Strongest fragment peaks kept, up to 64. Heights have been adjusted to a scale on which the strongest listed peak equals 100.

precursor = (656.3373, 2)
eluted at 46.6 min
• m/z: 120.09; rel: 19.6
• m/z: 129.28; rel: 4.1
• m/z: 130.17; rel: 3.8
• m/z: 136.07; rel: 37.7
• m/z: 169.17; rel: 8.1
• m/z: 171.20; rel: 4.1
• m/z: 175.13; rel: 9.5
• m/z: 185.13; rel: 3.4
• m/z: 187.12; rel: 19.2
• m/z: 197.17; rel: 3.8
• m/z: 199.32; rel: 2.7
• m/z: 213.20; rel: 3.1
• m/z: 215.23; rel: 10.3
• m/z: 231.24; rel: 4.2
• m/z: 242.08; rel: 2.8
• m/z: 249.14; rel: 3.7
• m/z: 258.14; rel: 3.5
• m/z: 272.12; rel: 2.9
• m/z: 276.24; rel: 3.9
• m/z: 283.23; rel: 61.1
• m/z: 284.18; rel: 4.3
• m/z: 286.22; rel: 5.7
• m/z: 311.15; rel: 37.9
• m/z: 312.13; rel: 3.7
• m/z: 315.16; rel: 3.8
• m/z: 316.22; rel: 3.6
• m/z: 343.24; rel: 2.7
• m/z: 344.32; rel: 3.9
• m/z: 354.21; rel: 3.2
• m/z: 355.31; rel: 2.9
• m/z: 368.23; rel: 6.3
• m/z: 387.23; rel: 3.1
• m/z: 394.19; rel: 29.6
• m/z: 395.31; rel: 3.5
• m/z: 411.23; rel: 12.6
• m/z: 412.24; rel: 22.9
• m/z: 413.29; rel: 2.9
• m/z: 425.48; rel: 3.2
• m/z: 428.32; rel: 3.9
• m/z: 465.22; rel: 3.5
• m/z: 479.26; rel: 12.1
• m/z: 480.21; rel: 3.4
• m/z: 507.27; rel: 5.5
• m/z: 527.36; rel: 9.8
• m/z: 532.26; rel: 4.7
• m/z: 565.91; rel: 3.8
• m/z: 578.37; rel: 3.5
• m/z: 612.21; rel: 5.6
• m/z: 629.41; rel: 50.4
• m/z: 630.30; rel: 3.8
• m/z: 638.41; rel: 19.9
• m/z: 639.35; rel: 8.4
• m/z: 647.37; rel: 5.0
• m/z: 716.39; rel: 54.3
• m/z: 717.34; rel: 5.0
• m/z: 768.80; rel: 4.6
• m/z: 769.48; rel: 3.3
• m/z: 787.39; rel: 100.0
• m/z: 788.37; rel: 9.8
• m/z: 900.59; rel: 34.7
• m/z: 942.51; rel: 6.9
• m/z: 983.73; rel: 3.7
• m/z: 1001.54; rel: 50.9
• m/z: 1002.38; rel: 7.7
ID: YFTIASPQQTR (99%)
Explained intensity: 68%
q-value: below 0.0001
Order not shown by the fragments: Y1-F2
Interpreted peaks:
• m/z: 120.09; rel: 19.6; label: imm. F
• m/z: 129.28; rel: 4.1; label: unassigned
• m/z: 130.17; rel: 3.8; label: unassigned
• m/z: 136.07; rel: 37.7; label: unassigned
• m/z: 169.17; rel: 8.1; label: unassigned
• m/z: 171.20; rel: 4.1; label: unassigned
• m/z: 175.13; rel: 9.5; label: y1
• m/z: 185.13; rel: 3.4; label: unassigned
• m/z: 187.12; rel: 19.2; label: unassigned
• m/z: 197.17; rel: 3.8; label: unassigned
• m/z: 199.32; rel: 2.7; label: unassigned
• m/z: 213.20; rel: 3.1; label: unassigned
• m/z: 215.23; rel: 10.3; label: unassigned
• m/z: 231.24; rel: 4.2; label: unassigned
• m/z: 242.08; rel: 2.8; label: unassigned
• m/z: 249.14; rel: 3.7; label: unassigned
• m/z: 258.14; rel: 3.5; label: y2-H2O
• m/z: 272.12; rel: 2.9; label: unassigned
• m/z: 276.24; rel: 3.9; label: y2
• m/z: 283.23; rel: 61.1; label: a2
• m/z: 284.18; rel: 4.3; label: unassigned
• m/z: 286.22; rel: 5.7; label: unassigned
• m/z: 311.15; rel: 37.9; label: b2
• m/z: 312.13; rel: 3.7; label: unassigned
• m/z: 315.16; rel: 3.8; label: y5++
• m/z: 316.22; rel: 3.6; label: unassigned
• m/z: 343.24; rel: 2.7; label: unassigned
• m/z: 344.32; rel: 3.9; label: unassigned
• m/z: 354.21; rel: 3.2; label: unassigned
• m/z: 355.31; rel: 2.9; label: unassigned
• m/z: 368.23; rel: 6.3; label: unassigned
• m/z: 387.23; rel: 3.1; label: y3-NH3
• m/z: 394.19; rel: 29.6; label: b3-H2O
• m/z: 395.31; rel: 3.5; label: b3-H2O iso1
• m/z: 411.23; rel: 12.6; label: unassigned
• m/z: 412.24; rel: 22.9; label: b3
• m/z: 413.29; rel: 2.9; label: b3 iso1
• m/z: 425.48; rel: 3.2; label: unassigned
• m/z: 428.32; rel: 3.9; label: unassigned
• m/z: 465.22; rel: 3.5; label: unassigned
• m/z: 479.26; rel: 12.1; label: unassigned
• m/z: 480.21; rel: 3.4; label: unassigned
• m/z: 507.27; rel: 5.5; label: b4-H2O
• m/z: 527.36; rel: 9.8; label: unassigned
• m/z: 532.26; rel: 4.7; label: y4
• m/z: 565.91; rel: 3.8; label: unassigned
• m/z: 578.37; rel: 3.5; label: b5-H2O
• m/z: 612.21; rel: 5.6; label: unassigned
• m/z: 629.41; rel: 50.4; label: y5
• m/z: 630.30; rel: 3.8; label: y5 iso1
• m/z: 638.41; rel: 19.9; label: unassigned
• m/z: 639.35; rel: 8.4; label: unassigned
• m/z: 647.37; rel: 5.0; label: p-H2O++
• m/z: 716.39; rel: 54.3; label: y6
• m/z: 717.34; rel: 5.0; label: y6 iso1
• m/z: 768.80; rel: 4.6; label: unassigned
• m/z: 769.48; rel: 3.3; label: y7-H2O
• m/z: 787.39; rel: 100.0; label: y7
• m/z: 788.37; rel: 9.8; label: y7 iso1
• m/z: 900.59; rel: 34.7; label: y8
• m/z: 942.51; rel: 6.9; label: unassigned
• m/z: 983.73; rel: 3.7; label: unassigned
• m/z: 1001.54; rel: 50.9; label: y9
• m/z: 1002.38; rel: 7.7; label: y9 iso1

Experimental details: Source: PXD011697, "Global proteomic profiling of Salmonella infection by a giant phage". Conditions of this sample: organism: Salmonella enterica serovar Typhimurium; material: cells; medium: M9CA medium with glucose. Cleaved with trypsin. MS used: Orbitrap Fusion Lumos. Fragment tolerance: 0.5 m/z.